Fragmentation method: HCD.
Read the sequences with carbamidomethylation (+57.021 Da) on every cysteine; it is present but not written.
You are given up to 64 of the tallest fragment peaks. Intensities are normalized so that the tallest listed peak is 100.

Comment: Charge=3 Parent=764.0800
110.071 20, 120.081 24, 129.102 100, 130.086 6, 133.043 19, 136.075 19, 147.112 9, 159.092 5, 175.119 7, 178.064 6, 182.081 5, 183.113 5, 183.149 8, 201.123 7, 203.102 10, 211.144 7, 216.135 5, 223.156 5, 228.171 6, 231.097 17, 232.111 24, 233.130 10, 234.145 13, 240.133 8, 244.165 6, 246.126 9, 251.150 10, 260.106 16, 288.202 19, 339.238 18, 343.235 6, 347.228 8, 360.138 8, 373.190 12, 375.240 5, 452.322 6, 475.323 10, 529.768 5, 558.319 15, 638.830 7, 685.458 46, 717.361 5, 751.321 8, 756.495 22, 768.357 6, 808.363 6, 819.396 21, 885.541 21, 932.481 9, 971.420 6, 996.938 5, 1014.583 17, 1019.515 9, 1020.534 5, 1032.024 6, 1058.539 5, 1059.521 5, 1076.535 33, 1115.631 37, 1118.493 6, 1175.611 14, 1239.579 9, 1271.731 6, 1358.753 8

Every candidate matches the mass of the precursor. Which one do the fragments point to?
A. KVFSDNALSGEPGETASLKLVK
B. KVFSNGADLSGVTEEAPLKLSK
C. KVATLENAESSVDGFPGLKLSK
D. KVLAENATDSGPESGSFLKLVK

The peptide is KVFSNGADLSGVTEEAPLKLSK (B). Matched ions (b and y): 6 for A, 22 for B, 6 for C and 3 for D.

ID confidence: firm, 99%
Annotation:
147.112  y1
234.145  y2
347.228  y3
475.323  y4
685.458  y6
343.235  y6^2+
756.495  y7
885.541  y8
1014.583  y9
1115.631  y10
558.319  y10^2+
1271.731  y12
1358.753  y13
1032.024  y20^2+
228.171  b2
375.240  b3
819.396  b8
932.481  b9
1019.515  b10
1076.535  b11
1175.611  b12
638.830  b13^2+
129.102  y1-H2O
130.086  y1-NH3
216.135  y2-H2O
211.144  b2-NH3
1058.539  b11-H2O
1059.521  b11-NH3
529.768  b11-H2O^2+
1020.534  b20-NH3^2+
183.113  int(LS-H2O)
201.123  int(LS)
203.102  int(TE-CO)
231.097  int(TE)
339.238  int(PLK)
360.138  int(TEE)
452.322  int(PLKL)
120.081  immonium F